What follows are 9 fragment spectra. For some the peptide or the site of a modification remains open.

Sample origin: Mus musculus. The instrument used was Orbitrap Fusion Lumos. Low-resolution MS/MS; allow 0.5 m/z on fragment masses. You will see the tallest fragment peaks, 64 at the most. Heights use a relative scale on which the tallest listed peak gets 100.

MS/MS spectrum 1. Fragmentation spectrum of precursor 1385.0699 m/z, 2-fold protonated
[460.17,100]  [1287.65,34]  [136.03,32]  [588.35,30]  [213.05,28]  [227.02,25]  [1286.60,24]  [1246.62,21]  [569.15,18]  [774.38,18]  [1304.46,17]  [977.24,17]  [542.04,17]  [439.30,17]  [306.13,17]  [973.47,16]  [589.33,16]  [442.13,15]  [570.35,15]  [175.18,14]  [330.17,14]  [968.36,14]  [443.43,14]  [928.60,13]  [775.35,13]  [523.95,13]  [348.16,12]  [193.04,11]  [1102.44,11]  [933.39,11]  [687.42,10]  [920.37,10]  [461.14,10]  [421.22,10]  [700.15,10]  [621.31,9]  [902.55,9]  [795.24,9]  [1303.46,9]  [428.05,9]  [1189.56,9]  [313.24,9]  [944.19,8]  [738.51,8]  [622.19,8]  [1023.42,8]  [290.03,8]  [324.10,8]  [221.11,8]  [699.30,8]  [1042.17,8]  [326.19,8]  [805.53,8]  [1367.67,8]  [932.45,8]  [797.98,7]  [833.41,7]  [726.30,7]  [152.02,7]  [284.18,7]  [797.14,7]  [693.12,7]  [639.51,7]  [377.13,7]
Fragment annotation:
175.18  y1 +R
460.17  y4 +PST
588.35  y5 +K
687.42  y6 +V
774.38  y7 +S
902.55  y8 +Q
973.47  y9 +A
1102.44  y10 +E
1246.62  y12 +GS
221.11  b2 +GY
621.31  b6
833.41  b8 +PD
442.13  y4-H2O
290.03  b3-H2O
377.13  b4-H2O
193.04  a2
1189.56  y11 or b11
136.03  immonium Y
461.14  y4 M+1
589.33  y5 M+1
Call: GYSSPEPDIQDS[+79.9663]S[+79.9663]GSEAQSVKPSTR
ID confidence: 0.75
Other candidates: GYSSPEPDIQDS[+79.9663]SGS[+79.9663]EAQSVKPSTR (confidence 0.15); GYSSPEPDIQDSS[+79.9663]GS[+79.9663]EAQSVKPSTR (confidence 0.10)
The site of the modification is ambiguous.
Protein match: Oxysterol-binding protein-related protein 8 (Osbpl8, B9EJ86)

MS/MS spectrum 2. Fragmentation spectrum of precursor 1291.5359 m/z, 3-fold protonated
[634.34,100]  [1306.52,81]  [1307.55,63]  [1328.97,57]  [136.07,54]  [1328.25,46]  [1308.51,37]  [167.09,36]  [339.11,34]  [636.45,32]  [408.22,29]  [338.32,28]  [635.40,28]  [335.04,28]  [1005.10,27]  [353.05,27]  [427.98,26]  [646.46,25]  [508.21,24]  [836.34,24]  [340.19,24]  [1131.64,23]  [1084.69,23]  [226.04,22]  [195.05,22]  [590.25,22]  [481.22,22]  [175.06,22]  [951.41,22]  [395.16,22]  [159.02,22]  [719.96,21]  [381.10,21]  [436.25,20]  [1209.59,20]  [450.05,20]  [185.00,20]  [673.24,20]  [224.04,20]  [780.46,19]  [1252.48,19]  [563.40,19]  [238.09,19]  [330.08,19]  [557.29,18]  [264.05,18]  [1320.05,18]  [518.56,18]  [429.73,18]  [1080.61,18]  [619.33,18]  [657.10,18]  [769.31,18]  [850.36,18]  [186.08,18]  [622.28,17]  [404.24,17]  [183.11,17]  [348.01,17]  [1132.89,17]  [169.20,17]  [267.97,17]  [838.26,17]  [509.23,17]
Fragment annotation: none
Call: none found

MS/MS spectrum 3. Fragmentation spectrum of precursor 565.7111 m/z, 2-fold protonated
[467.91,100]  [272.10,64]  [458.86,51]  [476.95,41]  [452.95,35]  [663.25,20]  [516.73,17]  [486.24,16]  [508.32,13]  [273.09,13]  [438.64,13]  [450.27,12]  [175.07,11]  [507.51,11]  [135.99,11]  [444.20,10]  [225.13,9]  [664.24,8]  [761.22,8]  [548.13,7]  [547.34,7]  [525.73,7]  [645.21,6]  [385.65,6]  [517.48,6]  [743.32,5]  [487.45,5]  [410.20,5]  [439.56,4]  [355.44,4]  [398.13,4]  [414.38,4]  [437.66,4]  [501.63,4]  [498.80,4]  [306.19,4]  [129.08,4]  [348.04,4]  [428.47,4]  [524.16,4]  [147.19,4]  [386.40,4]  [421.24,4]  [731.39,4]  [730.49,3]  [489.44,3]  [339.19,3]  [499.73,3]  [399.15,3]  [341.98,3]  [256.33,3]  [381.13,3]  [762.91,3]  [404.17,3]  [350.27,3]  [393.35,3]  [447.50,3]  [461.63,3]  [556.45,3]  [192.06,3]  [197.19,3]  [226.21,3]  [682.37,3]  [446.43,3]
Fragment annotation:
175.07  y1 +R
272.10  y2 +P
225.13  b2 +SH
761.22  b7-H3PO4
197.19  a2
516.73  precursor-H3PO4 2+
Call: SHRGS[+79.9663]SS[+79.9663]PR
ID confidence: 0.40
Other candidates: S[+79.9663]HRGSSS[+79.9663]PR (confidence 0.25); SHRGSS[+79.9663]S[+79.9663]PR (confidence 0.20); SHRGS[+79.9663]S[+79.9663]SPR (confidence 0.05)
The site of the modification is ambiguous.
Protein match: Zinc finger Ran-binding domain-containing protein 2 (Zranb2, Q9R020)

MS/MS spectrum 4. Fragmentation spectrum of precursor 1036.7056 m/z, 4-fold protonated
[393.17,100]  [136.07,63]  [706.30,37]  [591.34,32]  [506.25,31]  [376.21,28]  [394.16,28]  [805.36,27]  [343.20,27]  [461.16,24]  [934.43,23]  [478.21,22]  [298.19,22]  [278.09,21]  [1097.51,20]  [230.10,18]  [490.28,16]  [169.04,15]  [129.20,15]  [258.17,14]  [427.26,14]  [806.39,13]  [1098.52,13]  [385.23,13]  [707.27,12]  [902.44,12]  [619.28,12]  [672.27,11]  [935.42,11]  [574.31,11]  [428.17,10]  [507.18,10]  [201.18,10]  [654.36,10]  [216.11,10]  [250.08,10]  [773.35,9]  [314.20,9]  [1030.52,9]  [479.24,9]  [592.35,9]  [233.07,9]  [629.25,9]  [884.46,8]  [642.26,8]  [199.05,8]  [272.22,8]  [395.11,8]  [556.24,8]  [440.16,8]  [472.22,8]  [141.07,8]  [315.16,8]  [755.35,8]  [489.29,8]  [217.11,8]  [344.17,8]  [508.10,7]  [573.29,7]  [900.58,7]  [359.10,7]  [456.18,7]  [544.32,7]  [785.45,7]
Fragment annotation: none
Call: no peptide assigned

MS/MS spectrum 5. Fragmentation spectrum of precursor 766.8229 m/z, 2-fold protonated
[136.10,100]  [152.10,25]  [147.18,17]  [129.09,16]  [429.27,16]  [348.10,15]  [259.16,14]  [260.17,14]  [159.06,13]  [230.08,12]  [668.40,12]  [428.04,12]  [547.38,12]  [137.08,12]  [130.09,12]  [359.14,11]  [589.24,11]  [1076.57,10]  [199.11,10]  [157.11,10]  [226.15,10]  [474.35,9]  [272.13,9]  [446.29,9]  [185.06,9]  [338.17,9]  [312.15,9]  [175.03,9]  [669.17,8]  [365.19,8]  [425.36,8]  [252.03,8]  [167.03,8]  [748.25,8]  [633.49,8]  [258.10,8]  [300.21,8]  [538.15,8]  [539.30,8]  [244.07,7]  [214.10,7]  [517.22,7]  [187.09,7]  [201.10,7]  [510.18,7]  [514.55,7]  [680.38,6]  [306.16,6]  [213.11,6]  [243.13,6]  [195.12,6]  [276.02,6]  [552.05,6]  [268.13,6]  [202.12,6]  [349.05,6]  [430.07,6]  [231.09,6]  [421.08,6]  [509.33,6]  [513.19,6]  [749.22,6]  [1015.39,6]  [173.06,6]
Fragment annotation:
147.18  y1 +K
260.17  y2 +L
446.29  y4 +SV
547.38  y5 +T
230.08  b2 +ND
359.14  b3 +E
589.24  b5 +TE
129.09  y1-H2O
243.13  y2-NH3
429.27  y4-NH3
1076.57  y10-H3PO4
213.11  b2-NH3
Call: NDETES[+79.9663]TETSVLK
ID confidence: 0.50
Other candidates: NDETEST[+79.9663]ETSVLK (confidence 0.30); NDET[+79.9663]ESTETSVLK (confidence 0.10)
The site of the modification is ambiguous.
Protein match: Ankyrin-2 (Ank2, Q8C8R3)

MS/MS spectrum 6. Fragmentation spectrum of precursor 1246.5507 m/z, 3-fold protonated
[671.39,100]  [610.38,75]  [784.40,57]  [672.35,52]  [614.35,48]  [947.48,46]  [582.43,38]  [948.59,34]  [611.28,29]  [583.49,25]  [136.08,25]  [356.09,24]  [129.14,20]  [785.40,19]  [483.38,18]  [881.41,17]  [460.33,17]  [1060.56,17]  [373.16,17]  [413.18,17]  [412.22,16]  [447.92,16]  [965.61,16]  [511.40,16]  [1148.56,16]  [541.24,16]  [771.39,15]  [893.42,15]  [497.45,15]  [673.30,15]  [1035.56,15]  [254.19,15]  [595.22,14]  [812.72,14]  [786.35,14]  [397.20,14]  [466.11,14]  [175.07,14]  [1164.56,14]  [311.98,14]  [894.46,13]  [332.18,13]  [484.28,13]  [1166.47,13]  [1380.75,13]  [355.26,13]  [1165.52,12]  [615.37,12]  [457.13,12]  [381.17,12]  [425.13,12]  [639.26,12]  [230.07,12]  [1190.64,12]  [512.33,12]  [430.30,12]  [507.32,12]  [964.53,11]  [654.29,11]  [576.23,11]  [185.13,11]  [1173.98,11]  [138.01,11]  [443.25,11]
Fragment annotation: none
Call: no peptide assigned

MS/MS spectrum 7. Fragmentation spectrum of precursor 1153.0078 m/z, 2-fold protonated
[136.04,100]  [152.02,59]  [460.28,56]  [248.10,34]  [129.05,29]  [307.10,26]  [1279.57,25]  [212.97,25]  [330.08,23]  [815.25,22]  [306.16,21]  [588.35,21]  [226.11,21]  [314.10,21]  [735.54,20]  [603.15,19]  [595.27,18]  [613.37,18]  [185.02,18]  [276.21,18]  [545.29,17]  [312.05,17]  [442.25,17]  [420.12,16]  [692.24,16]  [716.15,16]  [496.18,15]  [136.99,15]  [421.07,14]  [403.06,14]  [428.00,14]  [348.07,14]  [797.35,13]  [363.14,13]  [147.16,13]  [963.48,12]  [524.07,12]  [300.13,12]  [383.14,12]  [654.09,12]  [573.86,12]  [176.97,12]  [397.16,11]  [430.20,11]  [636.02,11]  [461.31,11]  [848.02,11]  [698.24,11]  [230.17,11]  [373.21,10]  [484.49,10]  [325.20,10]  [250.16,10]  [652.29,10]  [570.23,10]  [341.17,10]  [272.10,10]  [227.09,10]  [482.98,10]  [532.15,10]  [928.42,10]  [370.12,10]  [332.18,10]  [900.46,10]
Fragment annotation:
147.16  y1 +K
248.10  y2 +T
363.14  y3 +D
460.28  y4 +P
588.35  y5 +K
735.54  y6 +F
963.48  y8 +VE
1279.57  y12
300.13  b3 +VIS
129.05  y1-H2O
230.17  y2-H2O
442.25  y4-H2O
397.16  b4-H2O
815.25  b8-H3PO4
928.42  b9-H3PO4
272.10  a3
461.31  y4 M+1
Call: VISDS[+79.9663]ESDIGGSDVEFKPDTK
ID confidence: 0.50
Other candidates: VISDSES[+79.9663]DIGGSDVEFKPDTK (confidence 0.35); VIS[+79.9663]DSESDIGGSDVEFKPDTK (confidence 0.10)
The site of the modification is ambiguous.
Protein match: DNA mismatch repair protein Msh6 (Msh6, P54276)

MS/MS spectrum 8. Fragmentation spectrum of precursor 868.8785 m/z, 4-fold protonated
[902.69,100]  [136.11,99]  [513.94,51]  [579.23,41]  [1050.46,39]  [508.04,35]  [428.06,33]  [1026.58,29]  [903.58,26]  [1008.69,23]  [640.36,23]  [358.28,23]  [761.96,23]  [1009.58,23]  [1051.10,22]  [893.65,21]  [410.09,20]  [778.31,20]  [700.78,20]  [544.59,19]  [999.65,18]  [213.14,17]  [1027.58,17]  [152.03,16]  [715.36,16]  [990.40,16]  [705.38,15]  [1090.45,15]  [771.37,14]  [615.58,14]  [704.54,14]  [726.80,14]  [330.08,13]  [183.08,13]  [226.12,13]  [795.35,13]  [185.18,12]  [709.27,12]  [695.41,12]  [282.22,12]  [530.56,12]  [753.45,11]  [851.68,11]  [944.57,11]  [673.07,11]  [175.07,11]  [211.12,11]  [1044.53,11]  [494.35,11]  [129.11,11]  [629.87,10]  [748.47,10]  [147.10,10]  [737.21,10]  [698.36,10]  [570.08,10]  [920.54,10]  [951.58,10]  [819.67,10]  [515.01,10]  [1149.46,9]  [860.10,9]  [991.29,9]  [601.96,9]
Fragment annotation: none
Call: not identified

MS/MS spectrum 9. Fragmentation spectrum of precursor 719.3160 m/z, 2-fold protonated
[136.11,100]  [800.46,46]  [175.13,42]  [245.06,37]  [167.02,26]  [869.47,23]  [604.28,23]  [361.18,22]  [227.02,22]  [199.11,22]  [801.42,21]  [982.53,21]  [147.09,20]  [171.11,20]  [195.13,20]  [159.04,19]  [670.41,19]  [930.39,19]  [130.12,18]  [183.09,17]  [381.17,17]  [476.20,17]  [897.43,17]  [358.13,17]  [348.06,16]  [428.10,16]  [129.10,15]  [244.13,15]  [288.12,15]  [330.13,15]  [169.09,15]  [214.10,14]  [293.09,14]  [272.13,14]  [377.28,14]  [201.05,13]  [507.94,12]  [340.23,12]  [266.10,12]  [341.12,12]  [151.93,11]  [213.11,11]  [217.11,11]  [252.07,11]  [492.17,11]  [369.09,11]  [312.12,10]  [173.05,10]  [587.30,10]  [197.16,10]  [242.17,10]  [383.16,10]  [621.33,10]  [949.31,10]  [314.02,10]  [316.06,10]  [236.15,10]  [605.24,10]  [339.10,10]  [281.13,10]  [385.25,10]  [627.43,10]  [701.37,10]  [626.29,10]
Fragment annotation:
175.13  y1 +R
361.18  y3 +AD
476.20  y4 +D
604.28  y5 +Q
800.46  y7 +PV
245.06  b2 +ED
358.13  b3 +L
272.13  y2-H2O
869.47  y8-H3PO4
982.53  y9-H3PO4
227.02  b2-H2O
340.23  b3-H2O
217.11  a2
330.13  a3
670.41  precursor-H3PO4 2+
605.24  y5 M+1
801.42  y7 M+1
Call: EDLLS[+79.9663]PVQDADR
ID confidence: 0.99
Protein match: SLIT and NTRK-like protein 5 (Slitrk5, Q810B7); Stretches of unproven order: E1-D2, L4-S5, P6-V7, A10-D11